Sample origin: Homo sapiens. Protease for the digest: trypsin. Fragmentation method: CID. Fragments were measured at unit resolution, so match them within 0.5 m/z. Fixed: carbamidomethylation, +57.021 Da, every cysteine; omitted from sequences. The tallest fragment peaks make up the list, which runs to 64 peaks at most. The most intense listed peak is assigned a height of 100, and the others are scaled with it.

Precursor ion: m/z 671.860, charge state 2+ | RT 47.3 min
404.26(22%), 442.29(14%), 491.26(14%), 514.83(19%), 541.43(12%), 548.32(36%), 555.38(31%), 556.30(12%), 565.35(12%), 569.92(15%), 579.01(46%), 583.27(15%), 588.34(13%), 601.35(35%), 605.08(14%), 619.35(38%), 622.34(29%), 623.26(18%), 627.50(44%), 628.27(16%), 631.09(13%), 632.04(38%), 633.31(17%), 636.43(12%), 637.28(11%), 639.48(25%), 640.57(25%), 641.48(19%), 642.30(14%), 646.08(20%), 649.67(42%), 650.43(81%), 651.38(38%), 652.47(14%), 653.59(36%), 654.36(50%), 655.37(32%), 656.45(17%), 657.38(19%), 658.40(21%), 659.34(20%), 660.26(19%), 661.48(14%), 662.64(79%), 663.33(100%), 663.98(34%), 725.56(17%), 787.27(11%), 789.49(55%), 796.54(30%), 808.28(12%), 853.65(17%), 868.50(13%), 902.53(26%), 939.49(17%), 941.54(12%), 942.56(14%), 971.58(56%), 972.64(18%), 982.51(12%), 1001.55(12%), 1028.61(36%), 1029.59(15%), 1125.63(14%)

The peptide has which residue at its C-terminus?
It is lysine (K).

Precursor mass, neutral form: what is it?
Taking the proton mass 1.00728 off the m/z and then multiplying by 2 gives 1341.705 Da.

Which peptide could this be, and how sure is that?
VSGAGPSQAALWAK
P(correct): 0.99

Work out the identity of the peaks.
{"precursor-18^2": 663.33, "y_9": 971.58, "y_12^2": 579.01, "y_10": 1028.61, "y_13^2": 622.34, "y_3": 404.26, "y_10^2": 514.83, "y_9 iso1": 972.64, "b_11": 939.49, "y_10 iso1": 1029.59, "b_12": 1125.63, "y_5": 588.34}

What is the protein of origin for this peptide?
Nicotinate-nucleotide pyrophosphorylase [carboxylating] (QPRT, Q15274), residues 36 to 49.

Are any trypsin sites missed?
Missed cleavages: none.

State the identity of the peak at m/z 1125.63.
The ion b_12 gives the peak at m/z 1125.63; it corresponds to the first 12 residues (VSGAGPSQAALW), charge 1+.